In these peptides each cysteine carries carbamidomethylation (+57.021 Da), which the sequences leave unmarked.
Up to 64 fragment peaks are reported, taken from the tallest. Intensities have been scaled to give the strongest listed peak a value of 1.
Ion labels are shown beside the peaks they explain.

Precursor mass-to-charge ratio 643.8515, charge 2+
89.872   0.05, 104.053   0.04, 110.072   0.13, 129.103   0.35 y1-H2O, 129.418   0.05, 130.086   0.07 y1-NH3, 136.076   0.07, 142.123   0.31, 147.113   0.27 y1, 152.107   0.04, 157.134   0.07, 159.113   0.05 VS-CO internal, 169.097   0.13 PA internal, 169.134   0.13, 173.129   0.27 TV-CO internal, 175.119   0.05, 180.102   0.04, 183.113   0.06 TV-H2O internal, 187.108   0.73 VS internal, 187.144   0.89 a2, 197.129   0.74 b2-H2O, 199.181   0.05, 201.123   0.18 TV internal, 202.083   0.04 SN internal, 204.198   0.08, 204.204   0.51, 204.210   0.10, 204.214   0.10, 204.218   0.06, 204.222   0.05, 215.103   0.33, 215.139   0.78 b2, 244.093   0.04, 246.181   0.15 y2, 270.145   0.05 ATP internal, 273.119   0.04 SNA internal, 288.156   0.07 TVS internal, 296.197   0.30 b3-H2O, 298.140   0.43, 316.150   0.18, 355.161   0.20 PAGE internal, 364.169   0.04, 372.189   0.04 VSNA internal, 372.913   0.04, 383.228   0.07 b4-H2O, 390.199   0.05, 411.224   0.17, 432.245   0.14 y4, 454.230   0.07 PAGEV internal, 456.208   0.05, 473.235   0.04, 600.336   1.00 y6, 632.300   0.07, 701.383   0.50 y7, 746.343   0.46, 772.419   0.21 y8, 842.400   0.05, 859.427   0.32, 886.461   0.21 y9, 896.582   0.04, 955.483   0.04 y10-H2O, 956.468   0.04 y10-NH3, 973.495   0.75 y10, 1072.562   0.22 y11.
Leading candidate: LTVSNATPAGEVK [0.99]
Theoretical neutral mass: 1285.6878 Da; Backbone bonds with an ion: 9 of 12; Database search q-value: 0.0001; Observed mass: 1285.688 Da; Stretches of unproven order: L1-T2, P8-A9, G10-E11
Apparently also in the isolation window: DVTLINNQNEK (2+, m/z 644.33): b2 215.10, b3 316.15, y3 390.20, y5 632.30, y6 746.34, y7 859.43

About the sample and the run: The proteins underwent trypsin digestion. These spectra were measured on Q Exactive.